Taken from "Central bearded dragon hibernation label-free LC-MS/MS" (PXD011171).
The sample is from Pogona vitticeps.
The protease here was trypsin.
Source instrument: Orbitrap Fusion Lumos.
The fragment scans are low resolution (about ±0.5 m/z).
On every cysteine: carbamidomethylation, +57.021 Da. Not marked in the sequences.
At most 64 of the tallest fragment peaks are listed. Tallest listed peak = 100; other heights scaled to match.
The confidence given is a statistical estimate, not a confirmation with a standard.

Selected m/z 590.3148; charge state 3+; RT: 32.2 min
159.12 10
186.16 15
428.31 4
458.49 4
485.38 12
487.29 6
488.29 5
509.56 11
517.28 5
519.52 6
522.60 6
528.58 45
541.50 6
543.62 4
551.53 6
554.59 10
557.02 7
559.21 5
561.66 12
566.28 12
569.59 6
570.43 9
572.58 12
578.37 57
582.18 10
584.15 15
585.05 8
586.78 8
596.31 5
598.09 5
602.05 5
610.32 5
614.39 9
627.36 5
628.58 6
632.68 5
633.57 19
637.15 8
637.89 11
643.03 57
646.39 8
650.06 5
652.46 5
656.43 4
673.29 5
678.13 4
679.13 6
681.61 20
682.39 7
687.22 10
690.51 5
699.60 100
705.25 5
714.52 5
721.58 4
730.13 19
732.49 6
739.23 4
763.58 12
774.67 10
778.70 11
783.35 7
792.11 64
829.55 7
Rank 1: SVGKIEPSSQSPGRSPR 90%
Modifications: none | Formula: C73H125N25O26 | Theoretical neutral mass: 1767.9228 Da | Share of listed intensity explained: 51% | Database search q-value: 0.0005 | Protein: ELKS/Rab6-interacting/CAST family member 1 isoform X1 (ERC1, A0ABM5GE60) | Position in protein: 7-23 | Species: Pogona vitticeps | Precursor neutral mass: 1767.923 Da | Order not shown by the fragments: P7-P12, G13-R17
Annotation: {"699.60": "y13²⁺", "792.11": "y15²⁺", "578.37": "y11²⁺", "643.03": "y12²⁺", "528.58": "y15³⁺", "763.58": "y14²⁺", "485.38": "b5", "561.66": "y16³⁺", "572.58": "y5", "509.56": "y14³⁺", "159.12": "a2", "614.39": "b6"}